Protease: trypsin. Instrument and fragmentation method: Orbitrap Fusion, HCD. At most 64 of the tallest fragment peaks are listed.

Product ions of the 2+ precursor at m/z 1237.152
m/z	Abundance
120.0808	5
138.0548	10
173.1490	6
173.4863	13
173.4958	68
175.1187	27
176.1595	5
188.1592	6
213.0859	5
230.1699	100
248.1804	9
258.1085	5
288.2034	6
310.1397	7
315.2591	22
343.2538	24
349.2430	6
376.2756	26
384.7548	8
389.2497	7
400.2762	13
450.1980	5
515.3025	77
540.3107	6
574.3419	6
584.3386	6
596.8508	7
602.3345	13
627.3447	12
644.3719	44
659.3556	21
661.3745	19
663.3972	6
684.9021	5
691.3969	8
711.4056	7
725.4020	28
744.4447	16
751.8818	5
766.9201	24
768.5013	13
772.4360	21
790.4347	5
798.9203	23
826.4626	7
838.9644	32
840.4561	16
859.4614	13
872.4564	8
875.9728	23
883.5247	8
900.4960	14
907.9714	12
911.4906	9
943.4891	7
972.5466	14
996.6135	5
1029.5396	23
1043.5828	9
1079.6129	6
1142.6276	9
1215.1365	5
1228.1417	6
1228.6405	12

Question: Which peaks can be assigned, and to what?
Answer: whole tag (230.1699), b3 (515.3025), y6 (644.3719), y1 (175.1187), b1 (343.2538), b8 (1029.5396), a1 (315.2591), b5 (659.3556), b6 (772.4360), a6 (744.4447), y9 (972.5466), b7 (900.4960), y8 (859.4614), b2 (400.2762), b4 (602.3345), p-NH3²⁺ (1228.6405), y6-NH3 (627.3447), y16²⁺ (907.9714), b9 (1142.6276), y10 (1043.5828), y3 (389.2497), p-H2O²⁺ (1228.1417), a4 (574.3419), y2 (288.2034), internal QE (258.1085)

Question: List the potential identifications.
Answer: (+229.16)-LGDSGIQELC(+57.02)QALSQPGTTLR (prob. 0.99)

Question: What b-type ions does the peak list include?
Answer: b1, b2, b3, b4, b5, b6, b7, b8 and b9.

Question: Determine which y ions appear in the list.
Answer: y1, y2, y3, y6, y8, y9, y10 and y16.

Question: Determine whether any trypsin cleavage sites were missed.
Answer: None were missed.

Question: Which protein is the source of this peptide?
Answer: Ribonuclease inhibitor (RNH1, P10775), residues 348 to 368; number of other genes with the same peptide: 14.